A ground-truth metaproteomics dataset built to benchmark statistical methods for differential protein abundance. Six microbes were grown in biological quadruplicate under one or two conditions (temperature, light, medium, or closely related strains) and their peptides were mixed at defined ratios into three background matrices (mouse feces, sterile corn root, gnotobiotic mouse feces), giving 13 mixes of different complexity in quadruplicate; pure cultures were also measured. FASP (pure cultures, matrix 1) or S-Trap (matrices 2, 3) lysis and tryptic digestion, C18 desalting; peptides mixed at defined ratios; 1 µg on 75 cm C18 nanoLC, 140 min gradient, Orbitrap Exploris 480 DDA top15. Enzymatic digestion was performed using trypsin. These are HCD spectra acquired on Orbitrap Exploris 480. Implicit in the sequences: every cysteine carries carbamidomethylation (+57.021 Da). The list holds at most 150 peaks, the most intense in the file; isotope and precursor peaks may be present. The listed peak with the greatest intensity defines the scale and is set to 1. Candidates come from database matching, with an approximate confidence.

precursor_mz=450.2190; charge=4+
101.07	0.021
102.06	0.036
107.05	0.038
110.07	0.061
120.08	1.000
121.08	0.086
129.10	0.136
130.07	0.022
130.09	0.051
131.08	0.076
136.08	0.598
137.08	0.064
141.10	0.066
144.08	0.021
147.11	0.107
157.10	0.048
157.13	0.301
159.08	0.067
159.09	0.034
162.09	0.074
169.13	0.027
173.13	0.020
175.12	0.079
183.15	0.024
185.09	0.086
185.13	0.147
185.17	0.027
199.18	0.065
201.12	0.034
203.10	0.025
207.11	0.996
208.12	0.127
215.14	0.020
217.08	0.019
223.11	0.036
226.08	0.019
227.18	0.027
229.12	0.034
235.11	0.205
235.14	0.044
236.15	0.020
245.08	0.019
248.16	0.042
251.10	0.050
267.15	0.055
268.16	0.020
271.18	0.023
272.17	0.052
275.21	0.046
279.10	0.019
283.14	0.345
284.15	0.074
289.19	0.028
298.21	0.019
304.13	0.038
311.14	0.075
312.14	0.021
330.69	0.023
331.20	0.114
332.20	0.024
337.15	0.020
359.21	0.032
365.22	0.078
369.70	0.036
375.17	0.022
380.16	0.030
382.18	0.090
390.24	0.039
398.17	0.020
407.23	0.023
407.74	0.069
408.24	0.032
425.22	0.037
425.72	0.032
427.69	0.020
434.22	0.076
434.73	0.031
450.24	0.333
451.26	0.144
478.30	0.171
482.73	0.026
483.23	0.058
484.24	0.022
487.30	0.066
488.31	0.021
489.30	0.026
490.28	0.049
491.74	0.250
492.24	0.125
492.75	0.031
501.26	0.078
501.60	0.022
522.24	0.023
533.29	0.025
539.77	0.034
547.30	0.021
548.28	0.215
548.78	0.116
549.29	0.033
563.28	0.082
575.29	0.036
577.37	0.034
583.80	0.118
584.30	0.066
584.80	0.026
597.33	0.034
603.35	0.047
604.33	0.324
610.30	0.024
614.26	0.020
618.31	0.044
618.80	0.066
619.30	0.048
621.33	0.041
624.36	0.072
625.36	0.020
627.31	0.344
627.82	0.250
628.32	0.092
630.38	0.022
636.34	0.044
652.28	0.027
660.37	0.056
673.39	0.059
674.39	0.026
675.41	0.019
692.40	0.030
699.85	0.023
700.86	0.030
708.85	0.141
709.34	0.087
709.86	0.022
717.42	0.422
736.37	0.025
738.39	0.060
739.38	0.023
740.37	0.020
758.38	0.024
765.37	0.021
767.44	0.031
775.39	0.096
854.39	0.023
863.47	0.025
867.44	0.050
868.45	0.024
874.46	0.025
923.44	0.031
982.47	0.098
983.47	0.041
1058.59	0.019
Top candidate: SFFYSALDENHRPSK
Match probability: 99%
Molecular formula: C81H116N22O25 | Calculated monoisotopic mass: 1796.8482 Da | Precursor mass error: -0.7 ppm | Bond coverage: 13 of 14 | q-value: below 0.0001 | Precursor neutral mass: 1796.847 Da | Stretches of unproven order: S1-F2
Interpreted peaks: immonium E = 102.06; immonium H = 110.07; immonium F = 120.08; immonium F isotope = 121.08; y(1)-H2O = 129.10; y(1)-NH3 = 130.09; internal SA-CO = 131.08; immonium Y = 136.08; immonium Y isotope = 137.08; y(1) = 147.11; y(3)-H2O^2+ = 157.10; internal AL-CO = 157.13; internal SA = 159.08; internal PS = 185.09; internal AL = 185.13; internal LD-CO = 201.12; a(2) = 207.11; a(2) isotope = 208.12; internal DE-CO = 217.08; internal YS-CO = 223.11; internal LD = 229.12; b(2) = 235.11; y(4)-H2O^2+ = 235.14; internal DE = 245.08; internal YS = 251.10; internal FY-CO = 283.14; internal FY-CO isotope = 284.15; internal FY = 311.14; internal FY isotope = 312.14; y(3) = 331.20; y(3) isotope = 332.20; y(6)^2+ = 369.70; internal FYS-H2O = 380.16; b(3) = 382.18; internal FYS = 398.17; y(7)-H2O^2+ = 425.22; y(7)-H2O^2+ isotope = 425.72; y(7)^2+ = 434.22; y(7)^2+ isotope = 434.73; y(8)-H2O^2+ = 482.73; y(8)-NH3^2+ = 483.23; y(4) = 487.30; y(4) isotope = 488.31; y(8)^2+ = 491.74; y(8)^2+ isotope = 492.24; b(13)^3+ = 522.24; y(9)^2+ = 548.28; y(9)^2+ isotope = 548.78; y(10)-NH3^2+ = 575.29; y(10)^2+ = 583.80; y(10)^2+ isotope = 584.30; y(10)^2+ 2nd isotope = 584.80; b(5)-H2O = 614.26; y(11)-H2O^2+ = 618.31; y(11)-NH3^2+ = 618.80; y(11)-NH3^2+ isotope = 619.30; y(5) = 624.36; y(5) isotope = 625.36; y(11)^2+ = 627.31; y(11)^2+ isotope = 627.82; y(11)^2+ 2nd isotope = 628.32; y(12)^2+ = 708.85; y(12)^2+ isotope = 709.34; y(6) = 738.39; y(7) = 867.44; y(8) = 982.47; y(8) isotope = 983.47